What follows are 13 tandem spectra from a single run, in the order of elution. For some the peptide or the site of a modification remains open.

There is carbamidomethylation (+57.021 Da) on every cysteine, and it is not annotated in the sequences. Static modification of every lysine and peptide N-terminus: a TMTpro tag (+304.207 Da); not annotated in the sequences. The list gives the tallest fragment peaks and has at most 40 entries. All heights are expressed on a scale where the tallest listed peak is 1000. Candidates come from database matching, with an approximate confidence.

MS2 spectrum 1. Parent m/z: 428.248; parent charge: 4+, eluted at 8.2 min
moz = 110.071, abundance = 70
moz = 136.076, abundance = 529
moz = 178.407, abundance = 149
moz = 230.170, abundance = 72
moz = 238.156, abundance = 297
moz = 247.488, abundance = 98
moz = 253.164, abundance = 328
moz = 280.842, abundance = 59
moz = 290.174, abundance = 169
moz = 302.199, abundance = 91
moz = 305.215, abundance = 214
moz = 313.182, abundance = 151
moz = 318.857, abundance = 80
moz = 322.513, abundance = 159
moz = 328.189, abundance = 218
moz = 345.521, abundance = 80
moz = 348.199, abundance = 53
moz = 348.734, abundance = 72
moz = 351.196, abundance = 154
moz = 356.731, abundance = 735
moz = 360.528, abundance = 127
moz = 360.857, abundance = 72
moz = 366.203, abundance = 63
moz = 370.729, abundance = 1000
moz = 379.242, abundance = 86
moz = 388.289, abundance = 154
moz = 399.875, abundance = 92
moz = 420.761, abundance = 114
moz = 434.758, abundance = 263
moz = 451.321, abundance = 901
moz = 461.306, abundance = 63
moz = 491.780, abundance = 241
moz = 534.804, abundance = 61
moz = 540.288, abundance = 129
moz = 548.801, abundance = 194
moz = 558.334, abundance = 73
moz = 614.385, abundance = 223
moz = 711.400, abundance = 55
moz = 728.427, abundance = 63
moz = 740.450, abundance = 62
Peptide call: no reliable match

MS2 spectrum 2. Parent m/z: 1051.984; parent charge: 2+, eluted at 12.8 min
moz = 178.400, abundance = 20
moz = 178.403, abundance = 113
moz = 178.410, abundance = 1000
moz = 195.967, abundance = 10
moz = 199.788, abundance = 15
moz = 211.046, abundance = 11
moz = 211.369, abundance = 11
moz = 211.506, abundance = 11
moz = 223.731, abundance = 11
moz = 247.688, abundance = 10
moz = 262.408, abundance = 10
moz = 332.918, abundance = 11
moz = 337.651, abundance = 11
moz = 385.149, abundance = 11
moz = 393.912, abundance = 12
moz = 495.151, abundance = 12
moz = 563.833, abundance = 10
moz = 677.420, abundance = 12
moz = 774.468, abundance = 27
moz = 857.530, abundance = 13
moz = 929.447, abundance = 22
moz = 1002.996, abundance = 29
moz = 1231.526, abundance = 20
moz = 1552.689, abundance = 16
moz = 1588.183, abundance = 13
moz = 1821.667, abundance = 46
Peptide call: not identified

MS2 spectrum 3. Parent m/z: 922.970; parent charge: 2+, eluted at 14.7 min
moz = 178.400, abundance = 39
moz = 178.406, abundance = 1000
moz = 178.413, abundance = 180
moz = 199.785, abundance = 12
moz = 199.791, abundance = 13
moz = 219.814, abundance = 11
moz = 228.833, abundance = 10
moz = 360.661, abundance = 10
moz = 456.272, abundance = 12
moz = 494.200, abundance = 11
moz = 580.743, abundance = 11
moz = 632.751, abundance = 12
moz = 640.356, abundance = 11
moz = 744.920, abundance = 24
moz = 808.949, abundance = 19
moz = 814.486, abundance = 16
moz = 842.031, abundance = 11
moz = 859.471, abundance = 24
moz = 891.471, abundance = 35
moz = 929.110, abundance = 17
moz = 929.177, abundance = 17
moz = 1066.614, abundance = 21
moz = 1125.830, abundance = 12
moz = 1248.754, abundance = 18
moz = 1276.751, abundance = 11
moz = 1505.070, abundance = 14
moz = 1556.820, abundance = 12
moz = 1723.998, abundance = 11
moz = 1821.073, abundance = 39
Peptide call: no confident match

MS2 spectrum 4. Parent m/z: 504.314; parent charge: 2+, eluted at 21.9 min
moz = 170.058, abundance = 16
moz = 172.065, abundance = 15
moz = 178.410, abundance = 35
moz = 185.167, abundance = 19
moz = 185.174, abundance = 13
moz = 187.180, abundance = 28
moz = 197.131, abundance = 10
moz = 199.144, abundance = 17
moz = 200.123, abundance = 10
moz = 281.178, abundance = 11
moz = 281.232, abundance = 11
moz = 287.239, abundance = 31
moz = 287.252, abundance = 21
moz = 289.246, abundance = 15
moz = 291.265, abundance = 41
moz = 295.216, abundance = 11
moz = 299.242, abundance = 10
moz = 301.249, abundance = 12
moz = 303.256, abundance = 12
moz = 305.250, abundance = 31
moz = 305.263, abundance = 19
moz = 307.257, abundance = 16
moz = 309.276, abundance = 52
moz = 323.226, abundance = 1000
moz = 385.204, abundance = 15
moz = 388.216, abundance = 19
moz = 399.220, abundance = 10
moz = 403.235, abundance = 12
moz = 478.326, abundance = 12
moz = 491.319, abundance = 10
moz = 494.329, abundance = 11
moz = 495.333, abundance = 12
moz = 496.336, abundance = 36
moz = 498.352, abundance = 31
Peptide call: no confident match

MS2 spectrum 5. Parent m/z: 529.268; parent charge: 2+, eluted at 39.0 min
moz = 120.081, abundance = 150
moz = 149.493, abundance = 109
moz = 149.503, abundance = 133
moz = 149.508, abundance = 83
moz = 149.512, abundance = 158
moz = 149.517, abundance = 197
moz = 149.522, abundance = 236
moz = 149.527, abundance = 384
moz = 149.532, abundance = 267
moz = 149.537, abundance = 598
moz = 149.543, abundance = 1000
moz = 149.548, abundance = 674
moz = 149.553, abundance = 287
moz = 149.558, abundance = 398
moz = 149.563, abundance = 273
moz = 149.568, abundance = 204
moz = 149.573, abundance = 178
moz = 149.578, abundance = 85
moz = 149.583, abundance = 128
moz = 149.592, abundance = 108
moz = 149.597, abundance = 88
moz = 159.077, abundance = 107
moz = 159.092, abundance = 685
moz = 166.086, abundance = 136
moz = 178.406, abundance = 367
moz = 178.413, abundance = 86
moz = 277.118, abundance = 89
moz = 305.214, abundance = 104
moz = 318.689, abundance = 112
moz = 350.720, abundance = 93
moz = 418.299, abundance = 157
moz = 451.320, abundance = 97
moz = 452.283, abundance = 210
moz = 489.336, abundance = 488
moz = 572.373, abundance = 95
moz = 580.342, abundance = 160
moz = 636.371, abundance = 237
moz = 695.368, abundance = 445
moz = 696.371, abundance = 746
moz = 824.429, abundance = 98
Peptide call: not identified

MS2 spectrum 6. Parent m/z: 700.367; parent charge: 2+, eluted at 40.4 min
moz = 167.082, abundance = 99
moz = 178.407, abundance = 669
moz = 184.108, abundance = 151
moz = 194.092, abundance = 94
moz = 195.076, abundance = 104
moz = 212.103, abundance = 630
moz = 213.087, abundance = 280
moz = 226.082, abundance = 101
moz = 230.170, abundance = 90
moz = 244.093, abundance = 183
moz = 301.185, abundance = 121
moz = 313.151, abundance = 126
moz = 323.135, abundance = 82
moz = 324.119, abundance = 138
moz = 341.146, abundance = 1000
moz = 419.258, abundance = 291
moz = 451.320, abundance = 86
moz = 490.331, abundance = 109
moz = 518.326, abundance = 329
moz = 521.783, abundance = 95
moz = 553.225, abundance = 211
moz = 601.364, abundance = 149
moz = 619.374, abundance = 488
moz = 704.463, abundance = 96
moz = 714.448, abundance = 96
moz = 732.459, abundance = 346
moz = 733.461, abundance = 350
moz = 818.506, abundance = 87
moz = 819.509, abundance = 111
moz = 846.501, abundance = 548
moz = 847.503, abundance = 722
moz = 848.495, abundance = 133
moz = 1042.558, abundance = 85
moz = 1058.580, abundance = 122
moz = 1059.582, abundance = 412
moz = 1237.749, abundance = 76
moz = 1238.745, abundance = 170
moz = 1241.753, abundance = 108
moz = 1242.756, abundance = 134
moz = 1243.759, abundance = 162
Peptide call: unassigned

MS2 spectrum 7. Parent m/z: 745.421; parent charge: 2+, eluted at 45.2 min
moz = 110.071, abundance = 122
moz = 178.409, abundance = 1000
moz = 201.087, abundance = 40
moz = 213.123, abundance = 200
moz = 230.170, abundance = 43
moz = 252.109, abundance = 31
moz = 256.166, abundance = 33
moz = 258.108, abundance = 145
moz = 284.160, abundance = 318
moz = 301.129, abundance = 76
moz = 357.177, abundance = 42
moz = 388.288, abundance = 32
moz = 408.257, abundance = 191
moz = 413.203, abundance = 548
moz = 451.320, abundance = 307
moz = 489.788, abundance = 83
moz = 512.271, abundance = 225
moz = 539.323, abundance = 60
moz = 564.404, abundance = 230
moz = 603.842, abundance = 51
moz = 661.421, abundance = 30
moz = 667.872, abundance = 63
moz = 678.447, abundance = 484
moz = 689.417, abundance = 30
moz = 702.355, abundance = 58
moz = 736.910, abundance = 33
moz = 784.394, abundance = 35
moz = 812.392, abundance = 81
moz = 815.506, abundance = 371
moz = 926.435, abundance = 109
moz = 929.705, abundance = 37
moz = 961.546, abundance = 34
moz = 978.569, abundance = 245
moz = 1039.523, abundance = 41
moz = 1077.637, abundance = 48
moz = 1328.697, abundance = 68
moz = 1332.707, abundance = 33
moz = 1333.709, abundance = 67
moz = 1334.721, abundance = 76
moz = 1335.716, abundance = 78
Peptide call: not identified

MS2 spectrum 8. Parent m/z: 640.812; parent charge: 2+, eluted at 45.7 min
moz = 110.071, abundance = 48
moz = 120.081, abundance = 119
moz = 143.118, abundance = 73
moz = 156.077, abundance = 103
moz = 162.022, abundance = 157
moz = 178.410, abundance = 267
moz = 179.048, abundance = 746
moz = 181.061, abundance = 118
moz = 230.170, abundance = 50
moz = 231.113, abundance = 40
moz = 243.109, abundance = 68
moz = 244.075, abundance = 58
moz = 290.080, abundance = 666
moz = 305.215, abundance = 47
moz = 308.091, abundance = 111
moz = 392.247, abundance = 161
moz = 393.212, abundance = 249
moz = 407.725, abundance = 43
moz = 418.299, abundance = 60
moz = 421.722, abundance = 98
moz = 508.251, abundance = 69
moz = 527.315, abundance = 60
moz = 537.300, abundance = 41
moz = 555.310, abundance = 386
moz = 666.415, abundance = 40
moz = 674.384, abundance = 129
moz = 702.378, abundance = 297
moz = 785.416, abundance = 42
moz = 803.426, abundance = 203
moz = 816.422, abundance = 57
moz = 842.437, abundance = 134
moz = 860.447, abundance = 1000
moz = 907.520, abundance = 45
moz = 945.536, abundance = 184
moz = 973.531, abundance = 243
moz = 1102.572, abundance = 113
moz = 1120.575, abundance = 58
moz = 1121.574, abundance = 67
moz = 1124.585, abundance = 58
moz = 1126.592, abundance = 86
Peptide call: no peptide assigned

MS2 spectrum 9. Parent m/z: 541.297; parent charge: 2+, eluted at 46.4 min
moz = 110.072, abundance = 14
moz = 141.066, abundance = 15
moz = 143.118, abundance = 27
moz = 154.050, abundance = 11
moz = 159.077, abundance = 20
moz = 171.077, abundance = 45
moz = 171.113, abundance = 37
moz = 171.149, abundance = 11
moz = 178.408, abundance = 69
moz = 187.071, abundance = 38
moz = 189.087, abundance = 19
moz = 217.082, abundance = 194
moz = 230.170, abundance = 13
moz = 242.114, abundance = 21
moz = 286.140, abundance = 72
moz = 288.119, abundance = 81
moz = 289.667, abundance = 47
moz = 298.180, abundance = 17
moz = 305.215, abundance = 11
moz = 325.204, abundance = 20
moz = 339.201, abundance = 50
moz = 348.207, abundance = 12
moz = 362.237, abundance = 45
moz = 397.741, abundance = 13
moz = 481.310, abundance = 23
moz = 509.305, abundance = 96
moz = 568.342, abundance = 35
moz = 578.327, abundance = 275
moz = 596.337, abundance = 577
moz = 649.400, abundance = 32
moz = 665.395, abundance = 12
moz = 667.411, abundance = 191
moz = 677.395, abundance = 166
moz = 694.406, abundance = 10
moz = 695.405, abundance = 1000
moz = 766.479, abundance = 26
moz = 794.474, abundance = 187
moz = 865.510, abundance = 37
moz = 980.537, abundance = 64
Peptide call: none found

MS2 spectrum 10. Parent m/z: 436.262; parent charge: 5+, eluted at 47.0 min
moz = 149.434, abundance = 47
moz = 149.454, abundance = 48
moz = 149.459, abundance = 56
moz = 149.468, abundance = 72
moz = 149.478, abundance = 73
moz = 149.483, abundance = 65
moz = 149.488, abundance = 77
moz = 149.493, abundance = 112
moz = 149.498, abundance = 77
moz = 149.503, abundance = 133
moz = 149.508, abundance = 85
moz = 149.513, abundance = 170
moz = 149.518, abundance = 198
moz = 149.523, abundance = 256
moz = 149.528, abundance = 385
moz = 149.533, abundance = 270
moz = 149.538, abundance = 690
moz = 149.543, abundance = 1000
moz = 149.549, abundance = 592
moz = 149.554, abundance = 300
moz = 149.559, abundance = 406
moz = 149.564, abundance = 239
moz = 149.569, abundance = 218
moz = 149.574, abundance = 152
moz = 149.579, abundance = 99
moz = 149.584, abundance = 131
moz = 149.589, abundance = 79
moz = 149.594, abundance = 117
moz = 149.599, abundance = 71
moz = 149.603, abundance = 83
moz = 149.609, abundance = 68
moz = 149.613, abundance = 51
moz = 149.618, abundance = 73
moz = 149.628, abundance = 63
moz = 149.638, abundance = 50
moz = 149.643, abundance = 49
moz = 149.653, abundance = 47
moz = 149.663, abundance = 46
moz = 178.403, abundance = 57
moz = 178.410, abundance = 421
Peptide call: no peptide assigned

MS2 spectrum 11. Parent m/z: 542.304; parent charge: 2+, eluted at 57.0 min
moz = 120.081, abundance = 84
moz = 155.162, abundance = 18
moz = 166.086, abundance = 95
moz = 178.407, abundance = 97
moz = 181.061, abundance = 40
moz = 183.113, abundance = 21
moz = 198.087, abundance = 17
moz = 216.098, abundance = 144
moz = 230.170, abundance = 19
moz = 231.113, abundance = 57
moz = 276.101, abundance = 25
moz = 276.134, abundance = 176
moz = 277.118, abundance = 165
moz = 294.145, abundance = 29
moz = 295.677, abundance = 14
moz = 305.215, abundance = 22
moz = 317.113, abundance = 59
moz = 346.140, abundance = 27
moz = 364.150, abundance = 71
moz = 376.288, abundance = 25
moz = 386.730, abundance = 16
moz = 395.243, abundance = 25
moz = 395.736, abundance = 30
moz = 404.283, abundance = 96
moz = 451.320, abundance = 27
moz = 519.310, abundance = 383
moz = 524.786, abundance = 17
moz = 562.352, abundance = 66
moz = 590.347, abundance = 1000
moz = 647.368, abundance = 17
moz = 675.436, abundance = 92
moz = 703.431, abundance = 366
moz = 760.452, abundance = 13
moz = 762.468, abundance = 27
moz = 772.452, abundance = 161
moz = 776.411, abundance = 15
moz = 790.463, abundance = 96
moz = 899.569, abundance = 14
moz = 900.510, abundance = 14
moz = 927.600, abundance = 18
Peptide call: unidentified

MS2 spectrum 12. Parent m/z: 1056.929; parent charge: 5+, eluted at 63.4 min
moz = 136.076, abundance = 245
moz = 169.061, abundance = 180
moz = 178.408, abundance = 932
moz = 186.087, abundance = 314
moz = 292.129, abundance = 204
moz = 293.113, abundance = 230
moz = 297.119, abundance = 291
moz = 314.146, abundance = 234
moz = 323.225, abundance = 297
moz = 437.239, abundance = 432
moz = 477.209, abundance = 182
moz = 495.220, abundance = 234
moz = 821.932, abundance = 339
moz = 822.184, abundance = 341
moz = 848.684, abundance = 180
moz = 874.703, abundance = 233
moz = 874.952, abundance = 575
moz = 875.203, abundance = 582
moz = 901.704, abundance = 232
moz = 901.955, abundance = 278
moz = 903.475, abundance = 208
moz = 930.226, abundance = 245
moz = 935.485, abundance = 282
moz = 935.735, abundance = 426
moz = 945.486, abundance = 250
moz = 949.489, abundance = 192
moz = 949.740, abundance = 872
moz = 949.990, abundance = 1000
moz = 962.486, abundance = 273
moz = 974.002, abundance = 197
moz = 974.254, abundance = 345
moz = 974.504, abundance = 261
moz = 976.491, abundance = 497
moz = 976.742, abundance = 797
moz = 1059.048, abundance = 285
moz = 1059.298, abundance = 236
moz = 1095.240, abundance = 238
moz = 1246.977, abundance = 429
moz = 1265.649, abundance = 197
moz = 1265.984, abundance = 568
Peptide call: none found

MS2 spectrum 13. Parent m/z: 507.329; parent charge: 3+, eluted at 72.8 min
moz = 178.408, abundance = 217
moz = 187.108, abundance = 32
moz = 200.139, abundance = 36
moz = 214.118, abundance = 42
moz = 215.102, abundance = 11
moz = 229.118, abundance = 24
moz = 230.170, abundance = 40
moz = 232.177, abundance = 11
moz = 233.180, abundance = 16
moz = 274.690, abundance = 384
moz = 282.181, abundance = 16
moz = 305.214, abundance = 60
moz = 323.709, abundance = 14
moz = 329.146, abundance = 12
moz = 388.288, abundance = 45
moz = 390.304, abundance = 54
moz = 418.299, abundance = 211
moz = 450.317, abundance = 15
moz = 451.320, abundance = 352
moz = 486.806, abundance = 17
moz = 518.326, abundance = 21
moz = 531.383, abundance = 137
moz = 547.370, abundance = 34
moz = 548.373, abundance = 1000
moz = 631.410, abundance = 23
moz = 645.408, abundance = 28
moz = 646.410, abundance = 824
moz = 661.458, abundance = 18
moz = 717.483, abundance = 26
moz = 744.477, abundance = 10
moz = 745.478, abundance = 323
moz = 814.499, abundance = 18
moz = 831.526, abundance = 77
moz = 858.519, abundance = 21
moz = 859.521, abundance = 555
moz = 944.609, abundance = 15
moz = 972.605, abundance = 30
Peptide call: GARRNIPK
Confidence in the match: doubtful, 30%
Labelled peaks:
y2 2+ 274.690
intact tag 305.214
y1 451.320
b6 2+ 486.806
y2 548.373
y3 661.458
a4 717.483
b4 745.478
a5 831.526
b5 859.521
a6 944.609
b6 972.605

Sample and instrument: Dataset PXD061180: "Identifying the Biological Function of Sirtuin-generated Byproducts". The biological material was derived from Homo sapiens. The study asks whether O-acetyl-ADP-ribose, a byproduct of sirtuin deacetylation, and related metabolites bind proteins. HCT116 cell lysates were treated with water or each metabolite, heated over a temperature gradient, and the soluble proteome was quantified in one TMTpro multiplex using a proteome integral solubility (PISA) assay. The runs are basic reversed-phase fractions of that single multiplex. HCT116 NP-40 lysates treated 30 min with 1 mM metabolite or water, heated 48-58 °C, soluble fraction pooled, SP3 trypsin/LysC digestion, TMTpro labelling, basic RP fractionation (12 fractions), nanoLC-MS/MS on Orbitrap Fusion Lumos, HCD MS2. The sample: strain: HCT116; material: cell lysate; extract: soluble fraction after 48-58 °C heat gradient; multiplexed treatments: water control, O-acetyl-ADP-ribose, ADP-ribose, nicotinamide, NAD, AMP (1 mM each). Digestion: trypsin. Data were collected with HCD fragmentation on Orbitrap Fusion Lumos.